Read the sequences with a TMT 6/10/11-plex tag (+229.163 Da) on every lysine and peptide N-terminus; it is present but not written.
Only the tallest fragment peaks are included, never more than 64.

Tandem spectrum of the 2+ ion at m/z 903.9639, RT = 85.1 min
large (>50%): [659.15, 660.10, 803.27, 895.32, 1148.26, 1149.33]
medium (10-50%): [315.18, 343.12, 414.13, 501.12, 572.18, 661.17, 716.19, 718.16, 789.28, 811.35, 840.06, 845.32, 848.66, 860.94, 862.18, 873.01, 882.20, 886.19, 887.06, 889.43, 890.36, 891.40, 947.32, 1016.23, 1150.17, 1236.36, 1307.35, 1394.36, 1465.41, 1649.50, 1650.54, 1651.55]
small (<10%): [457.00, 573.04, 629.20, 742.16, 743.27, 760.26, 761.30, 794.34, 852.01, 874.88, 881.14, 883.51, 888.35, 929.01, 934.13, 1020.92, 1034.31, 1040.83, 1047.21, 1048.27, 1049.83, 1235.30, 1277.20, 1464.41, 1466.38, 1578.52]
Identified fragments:
659.15	y7 or b5
1148.26	y11
860.94	y9
343.12	b1
572.18	b4
501.12	b3
414.13	b2
315.18	a1
760.26	b6
1047.21	y10
742.16	b6-H2O
1464.41	y15
1235.30	y12
1048.27	y10 isotope
Interpretation: LASASTWSDGGSVRPS
Match confidence: very strong, 99%
Modified residues: only the fixed ones
Monoisotopic mass: 1805.9111 Da
Mass error: +1.2 ppm
Bonds covered: 7 of 15
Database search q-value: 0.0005
Measured neutral mass: 1805.913 Da
Peptide ends: one end was not made by the enzyme
Order taken from the database: S8-S16

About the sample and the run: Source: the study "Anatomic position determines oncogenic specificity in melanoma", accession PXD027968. The analysed material came from Homo sapiens. Conditions of this sample: strain: WM3918; material: melanoma cells; genotype: CRKL overexpression; extract: anti-V5 immunoprecipitation; multiplexed groups: V5-tagged CRKL bait (6 replicates) and untagged CRKL control (5 replicates). Peptides were generated by digestion with trypsin. Fragmentation was carried out by CID, with Orbitrap Fusion Lumos as the instrument. Fragment m/z values are accurate only to about 0.5.